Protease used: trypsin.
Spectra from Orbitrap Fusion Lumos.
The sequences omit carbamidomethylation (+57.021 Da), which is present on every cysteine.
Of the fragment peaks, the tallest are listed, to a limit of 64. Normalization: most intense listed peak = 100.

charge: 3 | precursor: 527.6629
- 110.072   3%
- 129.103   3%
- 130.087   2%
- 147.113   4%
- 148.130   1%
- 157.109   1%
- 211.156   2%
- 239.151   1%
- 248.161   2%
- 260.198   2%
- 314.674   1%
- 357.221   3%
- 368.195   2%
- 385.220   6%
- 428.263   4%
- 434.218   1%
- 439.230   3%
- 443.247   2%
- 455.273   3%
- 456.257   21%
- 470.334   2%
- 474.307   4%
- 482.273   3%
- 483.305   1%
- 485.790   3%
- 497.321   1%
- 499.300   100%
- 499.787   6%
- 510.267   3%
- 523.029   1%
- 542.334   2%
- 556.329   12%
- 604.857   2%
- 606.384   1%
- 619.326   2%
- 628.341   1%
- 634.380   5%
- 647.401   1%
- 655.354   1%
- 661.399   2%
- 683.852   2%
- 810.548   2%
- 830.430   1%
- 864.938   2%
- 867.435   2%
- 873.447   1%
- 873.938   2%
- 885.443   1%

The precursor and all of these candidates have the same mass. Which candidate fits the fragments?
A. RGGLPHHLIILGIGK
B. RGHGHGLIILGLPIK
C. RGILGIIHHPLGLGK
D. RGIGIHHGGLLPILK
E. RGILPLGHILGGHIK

Best fit: D

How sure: 0.99
Peak labels: {"Imm-H": 110.072, "y1-18": 129.103, "y1-17": 130.087, "y1": 147.113, "y2": 260.198, "b9^2+": 443.247, "y4": 470.334, "y9^2+": 474.307, "b5": 497.321, "b10^2+": 499.787, "b11^2+": 556.329, "b12^2+": 604.857, "a6": 606.384, "b6": 634.380, "b13^2+": 661.399, "y8": 810.548}